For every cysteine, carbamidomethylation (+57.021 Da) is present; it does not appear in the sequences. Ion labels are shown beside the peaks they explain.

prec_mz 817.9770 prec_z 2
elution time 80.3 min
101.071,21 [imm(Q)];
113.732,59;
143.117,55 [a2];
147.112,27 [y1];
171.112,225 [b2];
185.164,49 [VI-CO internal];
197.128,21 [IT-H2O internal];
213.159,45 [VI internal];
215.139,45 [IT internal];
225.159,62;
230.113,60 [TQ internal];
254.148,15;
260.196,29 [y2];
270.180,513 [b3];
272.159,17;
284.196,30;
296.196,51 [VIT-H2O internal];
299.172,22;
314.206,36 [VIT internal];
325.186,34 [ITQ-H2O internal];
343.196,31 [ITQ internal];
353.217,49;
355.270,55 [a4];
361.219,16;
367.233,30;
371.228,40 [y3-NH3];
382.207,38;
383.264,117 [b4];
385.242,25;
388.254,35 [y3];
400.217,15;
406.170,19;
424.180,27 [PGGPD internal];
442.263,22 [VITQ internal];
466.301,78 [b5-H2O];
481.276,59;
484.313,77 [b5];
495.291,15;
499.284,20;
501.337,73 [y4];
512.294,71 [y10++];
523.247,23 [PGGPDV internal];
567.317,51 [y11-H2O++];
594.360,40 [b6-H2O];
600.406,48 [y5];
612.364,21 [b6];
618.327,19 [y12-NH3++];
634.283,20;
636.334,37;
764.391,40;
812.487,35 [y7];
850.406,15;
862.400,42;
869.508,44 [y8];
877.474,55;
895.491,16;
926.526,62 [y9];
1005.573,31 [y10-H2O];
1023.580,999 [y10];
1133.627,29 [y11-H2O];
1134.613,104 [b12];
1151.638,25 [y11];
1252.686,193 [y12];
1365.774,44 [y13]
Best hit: AVVITQPGGPDVLQLK 99%
Calculated monoisotopic mass: 1633.9403 Da
Mass error: -0.5 ppm
Bonds covered: 13 of 15
Protein: Enoyl reductase (ER) domain-containing protein (AXG93_620s1240, A0A176VRH3)
Position in protein: 23-38

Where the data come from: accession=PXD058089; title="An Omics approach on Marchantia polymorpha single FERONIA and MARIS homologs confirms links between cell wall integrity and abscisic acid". Organism of origin: Marchantia polymorpha. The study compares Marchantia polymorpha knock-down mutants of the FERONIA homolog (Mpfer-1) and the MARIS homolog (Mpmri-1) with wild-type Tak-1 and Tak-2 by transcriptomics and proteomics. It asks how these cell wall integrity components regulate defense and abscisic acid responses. Sample conditions: run type: fraction series; material: thallus with rhizoids; pooled conditions: Tak-1, Tak-2, Mpfer-1, Mpmri-1; extract: strong cation exchange fractionation; fraction: SCX fraction 5. Protease for the digest: trypsin. Instrument used: Q Exactive Plus. Fragmentation used: HCD.